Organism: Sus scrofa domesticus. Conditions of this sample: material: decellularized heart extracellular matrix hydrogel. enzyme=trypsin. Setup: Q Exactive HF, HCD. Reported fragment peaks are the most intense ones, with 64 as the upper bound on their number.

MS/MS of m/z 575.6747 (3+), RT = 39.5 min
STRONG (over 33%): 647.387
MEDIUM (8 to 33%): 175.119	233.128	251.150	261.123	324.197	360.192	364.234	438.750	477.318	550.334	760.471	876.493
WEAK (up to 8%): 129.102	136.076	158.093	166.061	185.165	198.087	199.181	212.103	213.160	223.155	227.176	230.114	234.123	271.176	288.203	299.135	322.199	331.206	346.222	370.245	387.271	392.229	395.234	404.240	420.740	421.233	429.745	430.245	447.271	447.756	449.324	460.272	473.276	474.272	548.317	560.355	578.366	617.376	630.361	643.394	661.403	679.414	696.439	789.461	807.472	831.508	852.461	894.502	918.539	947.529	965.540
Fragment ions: imm(Y) = 136.076; y1-NH3 = 158.093; y1 = 175.119; internal VL-CO = 185.165; internal LI-CO = 199.181; internal TQ-H2O = 212.103; internal VL = 213.160; a2 = 223.155; internal LI = 227.176; internal TQ = 230.114; internal PY-CO = 233.128; b2 = 251.150; internal PY = 261.123; y2-NH3 = 271.176; y2 = 288.203; y5++ = 324.197; b6-H2O++ = 331.206; b3-H2O = 346.222; internal PYV = 360.192; b3 = 364.234; y3-NH3 = 370.245; y3 = 387.271; b7-H2O++ = 395.234; b7++ = 404.240; b8-H2O++ = 438.750; b8++ = 447.756; a4 = 449.324; internal IPYV = 473.276; b9-H2O++ = 474.272; b4 = 477.318; y4 = 550.334; b5-H2O = 560.355; b5 = 578.366; y5-NH3 = 630.361; y5 = 647.387; b6-H2O = 661.403; b6 = 679.414; y6 = 760.471; b7-H2O = 789.461; b7 = 807.472; y7 = 831.508; b8-H2O = 876.493; b8 = 894.502; y8 = 918.539; b9-H2O = 947.529; b9 = 965.540
ID: IHLITTQSAIPYVLR
Assignment confidence: 99%
PTMs: none | Chemical formula: C80H133N21O21 | Calculated monoisotopic mass: 1723.9985 Da | Precursor mass error: +2.2 ppm | Explained intensity: 90% | Cleavages seen: 13 of 14 | Measured neutral mass: 1724.002 Da | Order taken from the database: I1-H2